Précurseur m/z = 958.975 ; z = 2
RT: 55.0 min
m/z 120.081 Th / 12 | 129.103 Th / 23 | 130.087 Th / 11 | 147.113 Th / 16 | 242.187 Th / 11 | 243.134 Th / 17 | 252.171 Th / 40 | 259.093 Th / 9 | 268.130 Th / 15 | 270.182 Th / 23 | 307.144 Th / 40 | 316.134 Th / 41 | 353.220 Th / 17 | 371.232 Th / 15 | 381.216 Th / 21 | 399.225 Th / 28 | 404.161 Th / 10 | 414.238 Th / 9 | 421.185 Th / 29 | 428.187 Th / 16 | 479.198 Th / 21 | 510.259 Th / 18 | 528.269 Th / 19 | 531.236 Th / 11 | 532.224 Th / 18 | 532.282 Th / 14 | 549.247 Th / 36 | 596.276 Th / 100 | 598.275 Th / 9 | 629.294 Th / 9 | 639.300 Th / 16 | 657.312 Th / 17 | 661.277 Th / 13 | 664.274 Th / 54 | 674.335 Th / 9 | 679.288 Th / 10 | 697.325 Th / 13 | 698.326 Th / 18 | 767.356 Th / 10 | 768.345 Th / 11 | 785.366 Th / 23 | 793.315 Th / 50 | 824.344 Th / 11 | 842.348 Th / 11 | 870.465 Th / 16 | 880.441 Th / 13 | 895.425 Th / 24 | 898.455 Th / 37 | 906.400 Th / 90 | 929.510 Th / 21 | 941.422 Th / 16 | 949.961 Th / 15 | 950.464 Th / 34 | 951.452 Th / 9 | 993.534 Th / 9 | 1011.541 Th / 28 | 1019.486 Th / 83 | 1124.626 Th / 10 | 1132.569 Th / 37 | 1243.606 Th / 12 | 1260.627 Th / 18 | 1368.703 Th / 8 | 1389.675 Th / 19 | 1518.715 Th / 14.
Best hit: (+27.99)-KLEEEQIILEDQNC(+57.02)K [90%]
Modifications: formylation on the N-terminus and carbamidomethylation on C14 | Explained intensity: 71% | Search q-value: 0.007 | Source protein: Myosin-9 (MYH9, P35579) | Residues: 975-989 | Organism: Homo sapiens
Marked peaks: 129.10: a1; 130.09: y1-NH3; 147.11: y1; 242.19: a2; 243.13: int(LE); 252.17: b2-H2O; 259.09: int(EE); 270.18: b2; 307.14: y2; 371.23: a3; 381.22: b3-H2O; 399.23: b3; 404.16: y3-NH3; 421.19: y3; 510.26: b4-H2O; 528.27: b4; 531.24: y4-H2O; 532.22: y4-NH3; 549.25: y4; 639.30: b5-H2O; 657.31: b5; 664.27: y5; 767.36: b6-H2O; 768.35: b6-NH3; 785.37: b6; 793.32: y6; 870.47: a7; 880.44: b7-H2O; 898.46: b7; 906.40: y7; 949.96: prec-H2O^2; 950.46: prec-NH3^2; 993.53: b8-H2O; 1011.54: b8; 1019.49: y8; 1124.63: b9; 1132.57: y9; 1243.61: y10-NH3; 1260.63: y10; 1368.70: b11; 1389.68: y11; 1518.72: y12

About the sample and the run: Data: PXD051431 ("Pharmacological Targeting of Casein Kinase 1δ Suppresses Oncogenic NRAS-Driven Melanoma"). Species: Homo sapiens. The study asks how oncogenic NRAS Q61 mutants are stabilised in melanoma and identifies CK1δ and the deubiquitinase USP46 as regulators. Tandem affinity purification coupled to mass spectrometry was used to find interactors of FLAG-S-tagged NRAS Q61R and USP46, compared with an empty vector control, in melanoma cells. Conditions of this sample: strain: SK-MEL-103; material: cells; treatment: bait: FLAG-S-NRAS Q61R; extract: tandem affinity purification (anti-FLAG then S-protein). Proteins were cut into peptides with trypsin. Acquisition: HCD on Q Exactive.